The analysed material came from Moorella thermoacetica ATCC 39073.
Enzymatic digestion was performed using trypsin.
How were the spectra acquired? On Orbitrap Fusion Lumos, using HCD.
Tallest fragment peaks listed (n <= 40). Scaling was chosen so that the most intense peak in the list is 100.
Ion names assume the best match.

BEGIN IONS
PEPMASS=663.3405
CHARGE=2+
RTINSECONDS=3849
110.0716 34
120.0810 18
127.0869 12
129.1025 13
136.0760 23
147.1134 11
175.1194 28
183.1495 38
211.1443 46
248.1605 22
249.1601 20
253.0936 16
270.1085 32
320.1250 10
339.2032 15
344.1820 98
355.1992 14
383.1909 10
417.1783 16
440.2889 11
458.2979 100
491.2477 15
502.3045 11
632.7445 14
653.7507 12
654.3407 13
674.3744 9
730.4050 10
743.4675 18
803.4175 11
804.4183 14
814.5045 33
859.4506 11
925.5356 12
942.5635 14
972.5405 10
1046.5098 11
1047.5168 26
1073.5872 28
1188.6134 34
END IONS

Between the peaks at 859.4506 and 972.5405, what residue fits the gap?
Peak-to-peak difference 113.0899; matches leucine or isoleucine (L/I), residue mass 113.0841.

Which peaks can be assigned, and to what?
y1 +R 175.1194 | y4 +LVD 502.3045 | y6 +LD 730.4050 | y7 +E 859.4506 | y8 +L 972.5405 | y9 +T 1073.5872 | y10 +D 1188.6134 | b2 +HD 253.0936 | parent-H2O++ 654.3407 | int(TLE) 344.1820 | imm. H 110.0716

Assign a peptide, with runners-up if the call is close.
HDTLELDLVDR (confidence 99%)

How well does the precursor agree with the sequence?
The calculated m/z is 663.3384, so the error is +3.1 ppm.

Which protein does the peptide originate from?
Radical SAM (Moth_0231, Q2RLX3), residues 157 to 167; it is shared, with other genes numbering 2.

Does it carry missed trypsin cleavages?
Count: 0.

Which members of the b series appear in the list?
b2.